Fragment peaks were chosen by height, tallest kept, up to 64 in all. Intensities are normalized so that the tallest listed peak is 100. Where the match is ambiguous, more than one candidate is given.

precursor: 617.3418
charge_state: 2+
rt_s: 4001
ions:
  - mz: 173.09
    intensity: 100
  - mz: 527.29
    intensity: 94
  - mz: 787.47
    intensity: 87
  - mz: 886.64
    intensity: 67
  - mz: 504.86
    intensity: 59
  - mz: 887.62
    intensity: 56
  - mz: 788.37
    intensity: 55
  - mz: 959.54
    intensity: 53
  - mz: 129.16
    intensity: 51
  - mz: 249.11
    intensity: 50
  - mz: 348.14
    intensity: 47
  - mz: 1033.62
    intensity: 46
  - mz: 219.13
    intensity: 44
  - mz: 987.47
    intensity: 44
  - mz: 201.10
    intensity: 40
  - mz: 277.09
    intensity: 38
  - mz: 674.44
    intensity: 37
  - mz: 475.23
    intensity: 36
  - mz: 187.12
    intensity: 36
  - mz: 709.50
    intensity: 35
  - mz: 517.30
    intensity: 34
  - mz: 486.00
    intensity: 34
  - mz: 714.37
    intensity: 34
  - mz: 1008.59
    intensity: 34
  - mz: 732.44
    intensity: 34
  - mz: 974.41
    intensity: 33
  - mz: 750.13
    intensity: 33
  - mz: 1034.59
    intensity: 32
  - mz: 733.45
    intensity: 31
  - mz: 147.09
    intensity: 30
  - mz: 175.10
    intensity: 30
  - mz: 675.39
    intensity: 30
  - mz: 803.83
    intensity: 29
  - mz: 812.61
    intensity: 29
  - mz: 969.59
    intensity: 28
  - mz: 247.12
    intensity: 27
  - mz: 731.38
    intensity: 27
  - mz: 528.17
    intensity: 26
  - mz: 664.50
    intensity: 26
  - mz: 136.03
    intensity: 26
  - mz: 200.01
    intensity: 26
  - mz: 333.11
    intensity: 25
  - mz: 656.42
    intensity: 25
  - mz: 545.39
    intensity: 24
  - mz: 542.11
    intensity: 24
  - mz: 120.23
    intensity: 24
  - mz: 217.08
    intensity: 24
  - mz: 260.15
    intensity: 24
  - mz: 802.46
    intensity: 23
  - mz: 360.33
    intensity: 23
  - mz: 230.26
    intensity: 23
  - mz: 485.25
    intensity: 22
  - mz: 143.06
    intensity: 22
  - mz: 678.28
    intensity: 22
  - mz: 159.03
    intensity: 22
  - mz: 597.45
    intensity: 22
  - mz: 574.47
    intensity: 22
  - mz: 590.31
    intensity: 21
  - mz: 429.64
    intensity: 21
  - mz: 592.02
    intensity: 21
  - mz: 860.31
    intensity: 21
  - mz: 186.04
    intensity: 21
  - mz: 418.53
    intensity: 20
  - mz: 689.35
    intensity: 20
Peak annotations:
- 147.09: y1
- 260.15: y2
- 545.39: y5
- 674.44: y6
- 787.47: y7
- 886.64: y8
- 1033.62: y9
- 517.30: y9 2+
- 201.10: b2
- 348.14: b3
- 689.35: b6
- 974.41: b9
- 129.16: y1-H2O
- 656.42: y6-H2O
- 173.09: a2
- 788.37: y7 M+1
- 1034.59: y9 M+1
Matches:
1. SLM(ox)VLEEGVLK (almost certain)
Mods: oxidation on M3; Chemical formula: C54H96N12O18S; Monoisotopic mass: 1232.6686 Da; Cleavages seen: 7 of 10; Residues whose order the peaks leave open: S1-L2, E7-V9

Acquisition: Digested with trypsin. Acquisition details: instrument Orbitrap Fusion, fragmentation HCD. Fragment masses are of low resolution, good to about 0.5 m/z.